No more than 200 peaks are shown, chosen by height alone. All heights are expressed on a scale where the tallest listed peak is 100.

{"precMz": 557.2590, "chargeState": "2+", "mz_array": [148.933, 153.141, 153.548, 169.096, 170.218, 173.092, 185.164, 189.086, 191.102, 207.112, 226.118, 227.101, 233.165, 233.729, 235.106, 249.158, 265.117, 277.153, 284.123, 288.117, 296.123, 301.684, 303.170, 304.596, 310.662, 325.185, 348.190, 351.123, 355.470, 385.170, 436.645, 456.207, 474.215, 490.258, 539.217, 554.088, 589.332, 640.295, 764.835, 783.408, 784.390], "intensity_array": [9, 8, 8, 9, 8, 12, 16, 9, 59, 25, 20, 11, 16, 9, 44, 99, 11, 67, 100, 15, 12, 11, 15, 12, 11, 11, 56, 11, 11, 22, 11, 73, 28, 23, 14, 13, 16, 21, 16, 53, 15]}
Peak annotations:
* 191.102 = y2 +TA
* 474.215 = y5 +PAD
* 277.153 = b2 +LY
* 348.190 = b3 +A
* 640.295 = b5 +YE
* 173.092 = y2-18
* 288.117 = y3-18
* 456.207 = y5-18
* 249.158 = a2
* 169.096 = internal PA
* 207.112 = internal YA-28
* 227.101 = internal EP
* 235.106 = internal YA
* 284.123 = internal PAD
* 385.170 = internal PADT
Ranking:
* LYAYEPADTA	likely, 70%

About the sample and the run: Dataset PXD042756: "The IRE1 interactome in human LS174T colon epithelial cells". Organism(s): Homo sapiens. The sample: strain: LS174T; material: colon epithelial cell line. The digestion used trypsin. The data come from Q Exactive. The software merged each recognised isotope cluster into one peak at charge 1.